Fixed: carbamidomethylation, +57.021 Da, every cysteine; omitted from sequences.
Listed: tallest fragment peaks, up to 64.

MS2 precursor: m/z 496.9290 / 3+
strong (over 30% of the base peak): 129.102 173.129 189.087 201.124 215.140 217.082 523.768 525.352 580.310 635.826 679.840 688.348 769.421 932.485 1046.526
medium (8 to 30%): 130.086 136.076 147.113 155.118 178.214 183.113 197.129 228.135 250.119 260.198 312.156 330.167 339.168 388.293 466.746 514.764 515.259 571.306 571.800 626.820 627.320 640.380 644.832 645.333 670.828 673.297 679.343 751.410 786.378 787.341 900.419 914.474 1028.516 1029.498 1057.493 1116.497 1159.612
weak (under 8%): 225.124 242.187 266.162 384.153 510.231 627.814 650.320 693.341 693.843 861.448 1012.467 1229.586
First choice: LSEINYEDHKLK
Certainty: confident
Not ruled out: nothing close
Modified residues: none
Calculated monoisotopic mass: 1487.7620 Da
Precursor mass error: +2.1 ppm
Matched intensity: 81%
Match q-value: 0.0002
Stretches of unproven order: none
What each peak is:
147.113,y1
260.198,y2
388.293,y3
525.352,y4
640.380,y5
769.421,y6
932.485,y7
466.746,y7++
1046.526,y8
523.768,y8++
1159.612,y9
580.310,y9++
644.832,y10++
688.348,y11++
201.124,b2
330.167,b3
1229.586,b10
129.102,y1-H2O
130.086,y1-NH3
242.187,y2-H2O
751.410,y6-H2O
914.474,y7-H2O
1028.516,y8-H2O
1029.498,y8-NH3
514.764,y8-H2O++
515.259,y8-NH3++
571.306,y9-H2O++
571.800,y9-NH3++
635.826,y10-H2O++
679.343,y11-H2O++
679.840,y11-NH3++
183.113,b2-H2O
312.156,b3-H2O
173.129,a2
189.087,int(SE-CO)
217.082,int(SE)
228.135,int(IN)
266.162,int(HK)
510.231,int(EDHK)
136.076,immonium Y
645.333,y10++ M+1

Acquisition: The sample comes from Macaca mulatta. Recorded for this sample: material: depleted plasma; health: cortical injury of primary motor cortex; time: 14 days after injury (before second infusion). Proteolysis: trypsin. Setup: Orbitrap Fusion Lumos, HCD.